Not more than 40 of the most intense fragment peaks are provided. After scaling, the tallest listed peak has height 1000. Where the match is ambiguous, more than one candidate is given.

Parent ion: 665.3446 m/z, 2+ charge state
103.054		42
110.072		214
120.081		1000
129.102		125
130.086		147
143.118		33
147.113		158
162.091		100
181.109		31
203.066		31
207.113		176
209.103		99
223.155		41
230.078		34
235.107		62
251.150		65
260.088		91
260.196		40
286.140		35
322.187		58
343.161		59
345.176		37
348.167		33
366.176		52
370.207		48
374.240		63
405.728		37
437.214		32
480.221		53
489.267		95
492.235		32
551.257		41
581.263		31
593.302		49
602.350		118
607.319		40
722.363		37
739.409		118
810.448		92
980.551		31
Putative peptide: AFC[Carbamidomethyl]LALC[Carbamidomethyl]PHLK
Conf.: moderate, 65%
Other candidates: DSYLPVGSHNLK (very low, 10%)
More than one peptide fits the precursor and some of the fragments.
Precursor neutral mass: 1328.675 Da
Fragment assignments, assuming the first: 120.08 is imm F | 110.07 is imm H | 147.11 is y1 | 130.09 is y1-17 | 129.10 is y1-18 | 251.15 is internal-HL | 223.16 is internal-HL-28 | 260.20 is y2 | 492.24 is b4

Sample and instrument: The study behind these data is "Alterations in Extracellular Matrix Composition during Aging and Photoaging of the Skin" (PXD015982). The specimen is from Homo sapiens. Sample conditions: material: skin, inner arm (sun-protected); extract: cellular fraction (NaCl/CHAPS). Enzyme used for proteolysis: trypsin. Acquisition instrument: LTQ Orbitrap Velos.